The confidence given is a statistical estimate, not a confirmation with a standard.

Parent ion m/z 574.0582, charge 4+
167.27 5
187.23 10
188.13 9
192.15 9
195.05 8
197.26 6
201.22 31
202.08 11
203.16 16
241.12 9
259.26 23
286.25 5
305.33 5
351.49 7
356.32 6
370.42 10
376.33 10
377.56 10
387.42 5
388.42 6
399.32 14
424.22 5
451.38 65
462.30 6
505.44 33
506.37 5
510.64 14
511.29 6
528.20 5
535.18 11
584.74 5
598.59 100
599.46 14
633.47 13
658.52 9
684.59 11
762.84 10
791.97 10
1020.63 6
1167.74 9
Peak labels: 598.59: y2; 451.38: y1; 505.44: b2; 599.46: y2 M+1; 633.47: b3; 684.59: b9²⁺; 376.33: b1; 791.97: b11²⁺; 1167.74: b7; 356.32: y3²⁺; 1020.63: b6; 506.37: b2 M+1; 584.74: b7²⁺
Top candidate: [+304.2054]-AEQEEEFISNTLFK[+304.2054]
Confidence in the match: 0.99
Mods: an iTRAQ 8-plex tag on the N-terminus and an iTRAQ 8-plex tag on K14
Molecular formula: C89[13C]14H161N23[15N]2O33
Precursor error: -2.7 ppm
Matched intensity: 53%
Bonds covered: 9 of 13
Order taken from the database: I8-S9, N10-T11

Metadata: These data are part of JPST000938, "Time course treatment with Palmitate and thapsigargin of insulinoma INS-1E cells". This sample is of Rattus rattus origin. Digestion enzyme: trypsin. Acquisition details: instrument LTQ Orbitrap Velos, fragmentation CID. Fragment tolerance: 0.5 m/z.